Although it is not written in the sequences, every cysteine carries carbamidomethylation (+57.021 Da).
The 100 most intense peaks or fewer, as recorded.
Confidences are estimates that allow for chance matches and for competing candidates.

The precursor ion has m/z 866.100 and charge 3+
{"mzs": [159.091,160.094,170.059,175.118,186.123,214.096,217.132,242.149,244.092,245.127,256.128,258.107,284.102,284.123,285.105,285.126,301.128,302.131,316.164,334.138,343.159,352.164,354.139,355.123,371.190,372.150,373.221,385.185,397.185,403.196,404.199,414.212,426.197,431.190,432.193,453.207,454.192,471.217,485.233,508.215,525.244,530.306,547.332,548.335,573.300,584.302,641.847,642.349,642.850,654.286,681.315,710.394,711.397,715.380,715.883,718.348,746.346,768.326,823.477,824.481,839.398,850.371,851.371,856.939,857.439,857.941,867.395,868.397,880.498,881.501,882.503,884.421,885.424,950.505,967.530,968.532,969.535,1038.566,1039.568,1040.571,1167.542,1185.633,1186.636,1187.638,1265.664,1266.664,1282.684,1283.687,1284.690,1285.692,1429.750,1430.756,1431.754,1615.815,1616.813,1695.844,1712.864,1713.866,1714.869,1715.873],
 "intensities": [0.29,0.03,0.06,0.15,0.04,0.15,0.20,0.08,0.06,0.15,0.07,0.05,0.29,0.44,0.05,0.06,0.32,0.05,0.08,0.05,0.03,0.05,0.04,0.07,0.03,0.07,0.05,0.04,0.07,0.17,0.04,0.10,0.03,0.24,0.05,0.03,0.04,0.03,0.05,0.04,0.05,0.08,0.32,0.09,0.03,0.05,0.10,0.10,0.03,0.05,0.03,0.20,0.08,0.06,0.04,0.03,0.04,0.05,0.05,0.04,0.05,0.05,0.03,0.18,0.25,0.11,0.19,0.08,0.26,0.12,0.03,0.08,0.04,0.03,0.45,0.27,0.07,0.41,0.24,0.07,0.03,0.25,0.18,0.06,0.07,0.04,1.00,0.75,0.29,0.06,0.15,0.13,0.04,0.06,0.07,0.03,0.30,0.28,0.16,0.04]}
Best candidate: WNLQENVPGEFPFASGLYPFKR
Posterior probability: 99%
Alternatives: none in contention
Monoisotopic mass: 2595.2910 Da | Intensity explained: 91% | Bonds covered: 14 of 21 | Residues the ladder does not order: W1-N2, Q4-V7, G9-E10, P19-K21
Annotated peaks: 1282.684 = y11, 1283.687 = y11 iso1, 967.530 = y8, 284.123 = internal PGE, 1038.566 = y9, 547.332 = y4, 301.128 = b2, 1712.864 = y15, 284.102 = b2-17, 159.091 = imm W, 1284.690 = y11 iso2, 1713.866 = y15 iso1, 968.532 = y8 iso1, 880.498 = y7, 857.439 = y15^2 iso1, 1185.633 = y10, 1039.568 = y9 iso1, 431.190 = internal PGEF, 710.394 = y5, 217.132 = y3-17^2, 1186.636 = y10 iso1, 856.939 = y15^2, 403.196 = internal PFAS, 1714.869 = y15 iso2, 1429.750 = y12, 245.127 = internal FP, 175.118 = y1, 1430.756 = y12 iso1, 881.501 = y7 iso1, 857.941 = y15^2 iso2, 642.349 = y11^2 iso1, 414.212 = b3, 641.847 = y11^2, 548.335 = y4 iso1, 711.397 = y5 iso1, 242.149 = internal LQ, 530.306 = y4-17, 884.421 = b7, 316.164 = internal PFA, 372.150 = internal QEN, 969.535 = y8 iso2, 1040.571 = y9 iso2, 1616.813 = y14 iso1, 397.185 = b3-17, 1265.664 = y11-17, 1187.638 = y10 iso2, 715.380 = y12^2, 285.126 = internal PGE iso1, 1285.692 = y11 iso3, 1615.815 = y14, 244.092 = internal EN, 823.477 = y6, 285.105 = b2-17 iso1, 258.107 = internal QE, 768.326 = b6-17, 525.244 = b4-17, 485.233 = internal NLQE, 334.138 = internal GEF, 432.193 = internal PGEF iso1, 373.221 = internal PFK, 654.286 = b5-17, 302.131 = b2 iso1, 885.424 = b7 iso1, 1266.664 = y11-17 iso1, 404.199 = internal PFAS iso1, 1431.754 = y12 iso2, 715.883 = y12^2 iso1, 824.481 = y6 iso1, 1715.873 = y15 iso3, 354.139 = internal QEN-18, 950.505 = y8-17, 882.503 = y7 iso2, 343.159 = internal ENV, 471.217 = internal QENV, 371.190 = internal LQE, 1167.542 = b10, 642.850 = y11^2 iso2, 573.300 = internal PFASGL, 160.094 = imm W iso1, 1695.844 = y15-17

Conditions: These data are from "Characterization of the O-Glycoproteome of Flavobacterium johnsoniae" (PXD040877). Species of origin: Flavobacterium johnsoniae UW101. Experimental condition: strain: UW101; material: soluble fraction; extract: SDS-PAGE gel bands, trypsin digest. Protein cleavage by trypsin. Which instrument? Orbitrap Fusion Lumos.